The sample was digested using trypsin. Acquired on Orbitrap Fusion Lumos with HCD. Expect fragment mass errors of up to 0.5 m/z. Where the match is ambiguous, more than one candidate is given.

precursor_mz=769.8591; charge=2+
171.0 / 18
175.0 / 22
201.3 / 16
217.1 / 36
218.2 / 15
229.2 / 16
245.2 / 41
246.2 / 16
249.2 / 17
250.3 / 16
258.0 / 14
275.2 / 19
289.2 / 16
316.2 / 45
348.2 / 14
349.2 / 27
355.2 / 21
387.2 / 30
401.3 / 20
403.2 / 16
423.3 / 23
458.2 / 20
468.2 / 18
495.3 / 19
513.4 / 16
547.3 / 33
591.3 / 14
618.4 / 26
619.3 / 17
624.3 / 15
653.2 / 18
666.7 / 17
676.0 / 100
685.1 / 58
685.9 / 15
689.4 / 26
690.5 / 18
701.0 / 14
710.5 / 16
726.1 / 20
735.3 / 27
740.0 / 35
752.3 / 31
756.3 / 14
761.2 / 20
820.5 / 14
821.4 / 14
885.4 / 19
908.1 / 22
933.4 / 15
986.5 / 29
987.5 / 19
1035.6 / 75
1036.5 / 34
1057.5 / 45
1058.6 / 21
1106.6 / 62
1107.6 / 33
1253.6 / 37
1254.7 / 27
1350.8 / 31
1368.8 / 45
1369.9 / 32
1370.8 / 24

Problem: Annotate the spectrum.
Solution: 218.2 = y2; 289.2 = y3; 547.3 = y5; 618.4 = y6; 689.4 = y7; 820.5 = y8; 1035.6 = y10; 1106.6 = y11; 1253.6 = y12; 1350.8 = y13; 676.0 = y13^2; 591.3 = b6; 401.3 = y4-NH3; 761.2 = p-H2O^2; 1036.5 = y10 M+1; 1107.6 = y11 M+1; 1254.7 = y12 M+1

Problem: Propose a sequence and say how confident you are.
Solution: STPFASQMAAEEAAK
Assignment confidence: confident

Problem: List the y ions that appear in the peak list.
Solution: y2, y3, y5, y6, y7, y8, y10, y11, y12 and y13.

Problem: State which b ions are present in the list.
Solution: b6.

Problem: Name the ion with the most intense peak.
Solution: The peak at m/z 676.0 comes from y13^2, that is, the last 13 residues (PFASQMAAEEAAK), charge 2+.

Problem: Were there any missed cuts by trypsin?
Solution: Missed cleavages: none.